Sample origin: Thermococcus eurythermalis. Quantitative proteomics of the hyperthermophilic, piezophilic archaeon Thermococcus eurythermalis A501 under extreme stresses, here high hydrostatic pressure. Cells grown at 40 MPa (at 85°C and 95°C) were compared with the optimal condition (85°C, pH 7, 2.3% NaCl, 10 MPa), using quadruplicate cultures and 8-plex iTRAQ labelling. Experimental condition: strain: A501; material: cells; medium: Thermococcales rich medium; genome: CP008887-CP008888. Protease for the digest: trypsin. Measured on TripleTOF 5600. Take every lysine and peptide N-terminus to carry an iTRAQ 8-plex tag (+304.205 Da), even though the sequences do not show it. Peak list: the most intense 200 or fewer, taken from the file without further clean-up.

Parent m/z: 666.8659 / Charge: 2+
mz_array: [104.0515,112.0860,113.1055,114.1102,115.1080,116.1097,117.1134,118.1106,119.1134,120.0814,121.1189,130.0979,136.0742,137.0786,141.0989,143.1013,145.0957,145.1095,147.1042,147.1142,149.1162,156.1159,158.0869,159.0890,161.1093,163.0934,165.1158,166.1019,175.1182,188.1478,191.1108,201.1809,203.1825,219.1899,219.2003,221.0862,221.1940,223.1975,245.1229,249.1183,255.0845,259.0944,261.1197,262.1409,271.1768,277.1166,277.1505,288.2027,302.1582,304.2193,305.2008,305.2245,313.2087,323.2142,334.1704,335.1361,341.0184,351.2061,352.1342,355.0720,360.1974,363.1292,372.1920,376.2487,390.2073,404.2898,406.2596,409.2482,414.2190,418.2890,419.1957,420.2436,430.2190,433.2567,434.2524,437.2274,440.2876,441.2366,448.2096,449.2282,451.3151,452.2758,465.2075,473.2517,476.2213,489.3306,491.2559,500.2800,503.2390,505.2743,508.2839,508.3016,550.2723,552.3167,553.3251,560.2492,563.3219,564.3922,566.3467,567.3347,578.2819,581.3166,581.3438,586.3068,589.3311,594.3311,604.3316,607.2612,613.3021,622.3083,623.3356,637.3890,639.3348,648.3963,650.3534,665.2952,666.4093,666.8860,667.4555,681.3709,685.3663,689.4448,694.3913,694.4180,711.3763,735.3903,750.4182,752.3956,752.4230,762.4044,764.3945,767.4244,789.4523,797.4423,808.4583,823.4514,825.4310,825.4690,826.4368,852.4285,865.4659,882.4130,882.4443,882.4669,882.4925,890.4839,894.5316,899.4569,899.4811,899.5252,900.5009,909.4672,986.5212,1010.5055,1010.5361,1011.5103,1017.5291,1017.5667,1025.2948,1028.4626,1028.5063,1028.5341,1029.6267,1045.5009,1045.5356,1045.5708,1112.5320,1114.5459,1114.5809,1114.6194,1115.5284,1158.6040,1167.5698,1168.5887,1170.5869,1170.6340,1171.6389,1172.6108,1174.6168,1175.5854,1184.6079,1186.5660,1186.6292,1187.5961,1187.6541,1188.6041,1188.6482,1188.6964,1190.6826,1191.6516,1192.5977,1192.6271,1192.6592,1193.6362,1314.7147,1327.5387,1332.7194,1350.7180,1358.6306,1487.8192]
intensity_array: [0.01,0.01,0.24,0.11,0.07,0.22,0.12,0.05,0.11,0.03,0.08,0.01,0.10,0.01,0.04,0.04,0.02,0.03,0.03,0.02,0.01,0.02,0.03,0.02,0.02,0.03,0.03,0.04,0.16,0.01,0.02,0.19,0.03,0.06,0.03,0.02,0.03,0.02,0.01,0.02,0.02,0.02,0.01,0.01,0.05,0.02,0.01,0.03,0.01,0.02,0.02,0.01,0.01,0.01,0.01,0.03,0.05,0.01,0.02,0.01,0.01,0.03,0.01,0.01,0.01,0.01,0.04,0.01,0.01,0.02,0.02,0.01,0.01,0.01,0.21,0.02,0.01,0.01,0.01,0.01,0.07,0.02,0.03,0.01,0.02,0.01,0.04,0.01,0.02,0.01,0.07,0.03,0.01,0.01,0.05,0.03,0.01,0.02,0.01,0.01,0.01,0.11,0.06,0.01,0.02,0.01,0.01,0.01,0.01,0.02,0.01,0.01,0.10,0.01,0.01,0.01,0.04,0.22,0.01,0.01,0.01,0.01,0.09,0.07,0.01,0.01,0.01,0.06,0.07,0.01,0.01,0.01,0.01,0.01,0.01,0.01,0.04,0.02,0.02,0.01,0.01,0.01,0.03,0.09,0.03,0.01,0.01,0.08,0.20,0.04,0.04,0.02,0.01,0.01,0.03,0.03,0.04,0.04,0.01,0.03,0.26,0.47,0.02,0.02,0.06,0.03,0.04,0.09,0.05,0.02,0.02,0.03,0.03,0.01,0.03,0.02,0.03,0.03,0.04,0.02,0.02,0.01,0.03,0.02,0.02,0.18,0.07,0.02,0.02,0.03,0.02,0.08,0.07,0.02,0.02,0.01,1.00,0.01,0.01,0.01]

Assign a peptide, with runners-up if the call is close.
EFLMGYLR (confidence 99%)

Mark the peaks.
175.1182 -> y(1)+; 288.2027 -> y(2)+; 508.2839 -> y(4)+; 639.3348 -> y(5)+; 752.4230 -> y(6)+; 899.4811 -> y(7)+; 434.2524 -> b(1)+; 581.3166 -> b(2)+; 694.4180 -> b(3)+; 825.4310 -> b(4)+; 882.4669 -> b(5)+; 1045.5356 -> b(6)+; 1158.6040 -> b(7)+; 271.1768 -> y(2)-NH3+; 433.2567 -> y(3)-H2O+; 491.2559 -> y(4)-NH3+; 622.3083 -> y(5)-NH3+; 735.3903 -> y(6)-NH3+; 882.4443 -> y(7)-NH3+; 563.3219 -> b(2)-H2O+; 406.2596 -> a(1)+; 553.3251 -> a(2)+; 1017.5291 -> a(6)+; 1332.7194 -> parent+; 352.1342 -> int MGY; 104.0515 -> immonium M; 112.0860 -> immonium R-NH3; 136.0742 -> immonium Y; 113.1055 -> reporter; 114.1102 -> reporter; 115.1080 -> reporter; 116.1097 -> reporter; 117.1134 -> reporter; 118.1106 -> reporter; 119.1134 -> reporter; 121.1189 -> reporter; 137.0786 -> immonium Y M+1; 826.4368 -> b(4)+ M+1

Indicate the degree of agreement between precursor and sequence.
theoretical_mz=666.8680; error=-3.1 ppm.

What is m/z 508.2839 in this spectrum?
You are looking at y(4)+ at m/z 508.2839, which corresponds to the last 4 residues (GYLR), charge 1+.